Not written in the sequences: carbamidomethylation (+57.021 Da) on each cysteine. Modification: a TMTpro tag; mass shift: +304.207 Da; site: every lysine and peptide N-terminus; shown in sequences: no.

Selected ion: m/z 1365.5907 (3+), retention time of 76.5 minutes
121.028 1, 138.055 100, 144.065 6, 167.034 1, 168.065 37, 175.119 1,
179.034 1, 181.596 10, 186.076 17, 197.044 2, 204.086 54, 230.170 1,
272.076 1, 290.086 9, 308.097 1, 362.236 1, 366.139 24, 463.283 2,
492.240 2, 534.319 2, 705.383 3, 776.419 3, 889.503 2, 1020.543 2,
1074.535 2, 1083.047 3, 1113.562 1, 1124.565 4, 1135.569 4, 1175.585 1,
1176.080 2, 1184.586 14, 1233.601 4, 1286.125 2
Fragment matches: 175.12 y1 +R, 362.24 b1 +G, 463.28 b2 +T, 534.32 b3 +A, 705.38 b5 +GN, 776.42 b6 +A, 889.50 b7 +L, 1020.54 b8 +M, 1135.57 b9 +D, 138.06 ox HexNAc fragment, 144.07 ox HexNAc fragment, 168.07 ox HexNAc-2H2O, 186.08 ox HexNAc-H2O, 204.09 ox HexNAc, 290.09 ox NeuGc-H2O, 308.10 ox NeuGc, 366.14 ox HexHexNAc, 1083.05 Y0++, 1184.59 Y1++, 1286.13 Y2++
Top candidate: GTAGNALMDGASQLVGEN[+1929.6719]R - 90%
Mass error: -2.0 ppm; Cleavages seen: 9 of 18; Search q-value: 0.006; Species: Mus musculus; Precursor neutral mass: 4093.750 Da; Residues the ladder does not order: G4-N5, G10-N18

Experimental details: The origin of the sample is Mus musculus. Sample details: strain: Collaborative Cross strains (mixed in multiplex); material: heart; treatment: fasted 6 hours; extract: Fe-NTA phosphopeptide enrichment; multiplexed samples: male and female mice of 58 Collaborative Cross strains plus pooled reference. The digest was prepared with trypsin. Which fragmentation method? HCD.